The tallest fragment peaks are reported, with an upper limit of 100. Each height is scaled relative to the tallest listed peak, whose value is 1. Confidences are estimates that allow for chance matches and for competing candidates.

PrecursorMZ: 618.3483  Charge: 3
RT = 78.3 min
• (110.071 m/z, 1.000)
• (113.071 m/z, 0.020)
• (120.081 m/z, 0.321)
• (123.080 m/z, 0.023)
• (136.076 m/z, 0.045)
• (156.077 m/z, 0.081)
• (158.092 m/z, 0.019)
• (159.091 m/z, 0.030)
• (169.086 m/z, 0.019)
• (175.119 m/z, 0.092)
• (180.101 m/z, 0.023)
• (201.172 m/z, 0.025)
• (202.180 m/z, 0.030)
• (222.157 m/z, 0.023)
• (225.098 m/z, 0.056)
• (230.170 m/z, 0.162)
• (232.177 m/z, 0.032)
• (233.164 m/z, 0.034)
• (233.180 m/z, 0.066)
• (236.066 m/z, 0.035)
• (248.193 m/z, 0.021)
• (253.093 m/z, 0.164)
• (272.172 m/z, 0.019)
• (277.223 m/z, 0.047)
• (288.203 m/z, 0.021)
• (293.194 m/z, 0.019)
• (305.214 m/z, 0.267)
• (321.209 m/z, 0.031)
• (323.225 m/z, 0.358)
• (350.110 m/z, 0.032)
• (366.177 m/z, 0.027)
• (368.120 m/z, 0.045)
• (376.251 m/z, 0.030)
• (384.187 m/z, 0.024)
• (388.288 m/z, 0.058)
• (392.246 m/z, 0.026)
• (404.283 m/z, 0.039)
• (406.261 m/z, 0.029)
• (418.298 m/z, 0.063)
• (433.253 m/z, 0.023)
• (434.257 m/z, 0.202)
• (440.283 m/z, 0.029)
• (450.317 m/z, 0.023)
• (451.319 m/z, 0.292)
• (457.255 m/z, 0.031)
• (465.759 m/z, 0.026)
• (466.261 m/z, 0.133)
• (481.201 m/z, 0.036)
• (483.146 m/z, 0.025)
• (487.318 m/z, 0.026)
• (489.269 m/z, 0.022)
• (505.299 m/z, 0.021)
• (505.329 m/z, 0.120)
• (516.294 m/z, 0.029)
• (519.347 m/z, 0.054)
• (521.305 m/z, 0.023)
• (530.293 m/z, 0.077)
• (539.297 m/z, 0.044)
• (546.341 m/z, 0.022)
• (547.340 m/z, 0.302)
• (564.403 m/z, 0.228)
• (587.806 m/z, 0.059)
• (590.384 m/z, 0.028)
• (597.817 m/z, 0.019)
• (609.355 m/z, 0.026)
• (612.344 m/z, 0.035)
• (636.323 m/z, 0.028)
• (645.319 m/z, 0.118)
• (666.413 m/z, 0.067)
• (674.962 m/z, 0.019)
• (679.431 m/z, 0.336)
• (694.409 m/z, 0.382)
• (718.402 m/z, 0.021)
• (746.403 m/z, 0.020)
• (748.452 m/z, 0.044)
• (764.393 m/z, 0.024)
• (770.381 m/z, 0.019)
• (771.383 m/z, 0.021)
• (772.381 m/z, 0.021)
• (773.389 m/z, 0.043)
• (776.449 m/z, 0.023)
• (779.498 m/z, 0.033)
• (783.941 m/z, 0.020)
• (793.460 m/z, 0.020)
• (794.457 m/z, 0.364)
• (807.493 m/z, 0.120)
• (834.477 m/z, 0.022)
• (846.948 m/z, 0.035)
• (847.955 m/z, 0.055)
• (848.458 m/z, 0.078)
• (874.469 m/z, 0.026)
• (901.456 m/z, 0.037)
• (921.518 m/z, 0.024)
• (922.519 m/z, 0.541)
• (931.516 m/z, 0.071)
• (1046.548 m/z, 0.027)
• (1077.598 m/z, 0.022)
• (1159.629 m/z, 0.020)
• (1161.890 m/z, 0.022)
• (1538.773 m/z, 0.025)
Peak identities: y1 at 451.319, y2 at 564.403, y3 at 679.431, y4 at 794.457, y5 at 931.516, y5^2 at 466.261, y6 at 1046.548, y7 at 1159.629, b1 at 434.257, b2 at 547.340, b3 at 694.409, b4 at 807.493, b5 at 922.519, b6^2 at 530.293, b7^2 at 587.806, b8^2 at 645.319, y4-H2O at 776.449, y5-H2O^2 at 457.255, a1 at 406.261, a2 at 519.347, a3 at 666.413, a4 at 779.498, parent-H2O^3 at 612.344, internal-DH-CO at 225.098, internal-DH at 253.093, internal-LDH at 366.177, internal-DHN[Deamidated] at 368.120, internal-LDHN[Deamidated] at 481.201, internal-DHN[Deamidated]D at 483.146, internal-LFLD at 489.269, imm H at 110.071, imm F at 120.081, intact tag at 305.214
Possible identities:
1) [TMTpro]-ELFLDHN[Deamidated]DLK[TMTpro], probability 99%
Chemical formula: C72[13C]14H135N15[15N]4O25 | Source protein: Extracellular matrix protein 2 (ECM2, O94769) | Position in protein: 612-621 | Protein's organism: Homo sapiens | Order not fixed by the main ion series: none

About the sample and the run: The sample was sourced from Homo sapiens. Protein cleavage by trypsin. Precursors were fragmented using HCD; instrument: Orbitrap Exploris 480.